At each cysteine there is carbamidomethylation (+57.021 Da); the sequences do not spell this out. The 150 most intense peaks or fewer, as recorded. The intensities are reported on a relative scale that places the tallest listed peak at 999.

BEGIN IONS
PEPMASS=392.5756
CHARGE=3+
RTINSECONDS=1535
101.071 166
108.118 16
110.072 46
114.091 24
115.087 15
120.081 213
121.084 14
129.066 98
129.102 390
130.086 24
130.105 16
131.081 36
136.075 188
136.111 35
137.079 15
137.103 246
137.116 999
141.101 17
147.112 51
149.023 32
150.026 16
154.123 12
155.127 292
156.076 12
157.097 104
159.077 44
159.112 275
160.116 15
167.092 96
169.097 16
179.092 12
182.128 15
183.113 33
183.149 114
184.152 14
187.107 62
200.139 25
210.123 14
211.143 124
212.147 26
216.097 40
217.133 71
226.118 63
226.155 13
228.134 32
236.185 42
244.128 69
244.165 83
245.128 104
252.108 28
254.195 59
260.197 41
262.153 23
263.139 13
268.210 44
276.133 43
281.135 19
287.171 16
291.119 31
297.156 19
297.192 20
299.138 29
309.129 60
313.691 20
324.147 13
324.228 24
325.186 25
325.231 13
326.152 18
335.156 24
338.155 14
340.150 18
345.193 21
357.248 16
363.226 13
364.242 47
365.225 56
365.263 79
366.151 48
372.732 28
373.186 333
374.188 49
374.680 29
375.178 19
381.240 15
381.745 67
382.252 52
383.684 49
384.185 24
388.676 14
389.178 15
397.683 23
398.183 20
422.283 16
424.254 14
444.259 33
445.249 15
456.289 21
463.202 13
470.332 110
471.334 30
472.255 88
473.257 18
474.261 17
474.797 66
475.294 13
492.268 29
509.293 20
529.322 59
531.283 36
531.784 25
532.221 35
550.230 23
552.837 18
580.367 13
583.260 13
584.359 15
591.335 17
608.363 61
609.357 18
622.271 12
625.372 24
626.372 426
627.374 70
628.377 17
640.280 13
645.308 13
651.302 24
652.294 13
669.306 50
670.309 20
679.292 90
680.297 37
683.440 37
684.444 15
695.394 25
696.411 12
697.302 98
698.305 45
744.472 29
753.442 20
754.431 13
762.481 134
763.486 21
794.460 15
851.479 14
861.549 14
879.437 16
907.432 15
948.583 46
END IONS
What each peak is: 155.13: y1+ +K(+8); 254.20: y2+ +V; 382.25: y3+ +Q; 529.32: y4+ +F; 626.37: y5+ +P; 313.69: y5++; 762.48: y6+ +K(+8); 381.75: y6++; 861.55: y7+ +V; 948.58: y8+ +S; 474.80: y8++; 552.84: y10++ +GV; 129.07: b2+ +AG; 228.13: b3+ +V; 794.46: b8+; 137.12: y1-H2O+; 236.19: y2-H2O+; 364.24: y3-H2O+; 365.23: y3-NH3+; 210.12: b3-H2O+; 297.16: b4-H2O+; 101.07: a2+; 200.14: a3+; 226.12: internal-GVS-H2O; 244.13: internal-GVS; 373.19: internal-PFQ; 422.28: internal-VSVK(+8); 472.26: internal-PFQV; 509.29: internal-K(+8)PFQ; 120.08: imm(F); 121.08: imm(F) M+1; 374.19: internal-PFQ M+1; 473.26: internal-PFQV M+1; 475.29: y8++ M+1; 627.37: y5+ M+1; 628.38: y5+ M+2; 763.49: y6+ M+1
Peptide call: AGVSVK(+8)PFQVK(+8)
Conf.: very strong
Modified residues: a heavy SILAC label on K6 and a heavy SILAC label on K11 | Formula: C42[13C]12H90N10[15N]4O14 | Calculated mass: 1174.7045 Da | Mass error: +0.4 ppm | Share of listed intensity explained: 45% | Bonds covered: 10 of 10 | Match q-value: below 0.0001 | Residues the ladder does not order: none

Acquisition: Origin (species): Homo sapiens. Conditions of this sample: strain: HEK293T; material: nuclear extract pull-down; extract: mononucleosome pull-down, in-gel digest; bait: H2AK119ub1 mononucleosome and unmodified H2A mononucleosome mixed. Enzyme used for proteolysis: trypsin. Fragment spectra were generated by HCD and measured on Q Exactive.